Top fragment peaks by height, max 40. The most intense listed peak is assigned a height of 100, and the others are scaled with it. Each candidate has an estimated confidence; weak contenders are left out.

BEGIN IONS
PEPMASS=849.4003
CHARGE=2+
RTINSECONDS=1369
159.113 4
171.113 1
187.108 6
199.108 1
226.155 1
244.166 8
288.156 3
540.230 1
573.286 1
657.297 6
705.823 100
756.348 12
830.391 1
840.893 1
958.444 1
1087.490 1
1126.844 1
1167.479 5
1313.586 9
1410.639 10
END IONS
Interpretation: SVTPPEEQQEAEEPK
Estimated probability: 99%
Mods: none
Calculated monoisotopic mass: 1696.7792 Da
Explained intensity: 95%
Bonds covered: 8 of 14
Taxon: Homo sapiens
Measured neutral mass: 1696.786 Da
Order not shown by the fragments: S1-V2, P5-E6, Q9-E10, A11-E13, P14-K15
Peaks accounted for: 244.166 -> y2, 573.286 -> y5, 830.391 -> y7, 958.444 -> y8, 1087.490 -> y9, 1313.586 -> y11, 657.297 -> y11^2, 1410.639 -> y12, 705.823 -> y12^2, 756.348 -> y13^2, 187.108 -> b2, 288.156 -> b3, 226.155 -> y2-H2O, 159.113 -> a2, 171.113 -> int(TP-CO), 199.108 -> int(TP)

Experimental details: The sample comes from Homo sapiens. U2OS cells expressing lysine-deficient tagged SUMO; SUMO conjugates purified, digested, SUMO-modified peptides enriched and analysed unfractionated and in fractions by nanoLC-MS/MS on a Q Exactive HF. The sample: strain: U2OS; material: cells; method: Q Exactive HF; fraction: F0. Cleaved with trypsin. Fragmentation technique: HCD.